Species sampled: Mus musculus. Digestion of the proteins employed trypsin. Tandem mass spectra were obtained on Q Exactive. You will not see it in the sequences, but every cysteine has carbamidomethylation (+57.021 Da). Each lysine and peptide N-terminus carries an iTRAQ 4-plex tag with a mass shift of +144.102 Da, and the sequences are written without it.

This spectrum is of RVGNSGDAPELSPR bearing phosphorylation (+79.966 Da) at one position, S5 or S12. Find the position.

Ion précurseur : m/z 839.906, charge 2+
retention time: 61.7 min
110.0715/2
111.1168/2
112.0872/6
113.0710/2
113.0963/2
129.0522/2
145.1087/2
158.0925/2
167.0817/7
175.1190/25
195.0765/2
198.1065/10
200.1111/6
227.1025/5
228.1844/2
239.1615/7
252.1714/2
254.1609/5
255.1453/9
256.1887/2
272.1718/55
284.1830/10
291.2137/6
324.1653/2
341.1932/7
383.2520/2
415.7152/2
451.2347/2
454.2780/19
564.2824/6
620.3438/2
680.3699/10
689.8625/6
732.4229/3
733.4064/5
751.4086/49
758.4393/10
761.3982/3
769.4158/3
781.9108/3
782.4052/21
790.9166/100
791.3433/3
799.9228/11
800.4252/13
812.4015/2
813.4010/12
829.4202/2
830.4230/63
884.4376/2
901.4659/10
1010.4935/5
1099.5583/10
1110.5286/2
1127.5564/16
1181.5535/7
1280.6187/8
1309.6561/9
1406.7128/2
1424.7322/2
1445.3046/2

Localized to S12: RVGNSGDAPELS(ph)PR. A fit to b7 at 830.4230, b8 at 901.4659 and b10 at 1127.5564 is obtained with S12 and not with S5.

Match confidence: 0.99
Fragment ions: 175.1190: y1 | 272.1718: y2 | 830.4230: b7 | 415.7152: b7^2 | 901.4659: b8 | 451.2347: b8^2 | 1127.5564: b10 | 564.2824: b10^2 | 158.0925: y1-17 | 254.1609: y2-18 | 255.1453: y2-17 | 341.1932: y3-98 | 454.2780: y4-98 | 680.3699: y6-98 | 751.4086: y7-98 | 1010.4935: y10-98 | 1181.5535: y12-98 | 1280.6187: y13-98 | 383.2520: b2-17 | 813.4010: b7-17 | 884.4376: b8-17 | 1110.5286: b10-17 | 1309.6561: b12-98 | 1406.7128: b13-98 | 1099.5583: a10 | 790.9166: precursor-98^2 | 227.1025: internal PE | 112.0872: Imm-R-17 | 145.1087: whole tag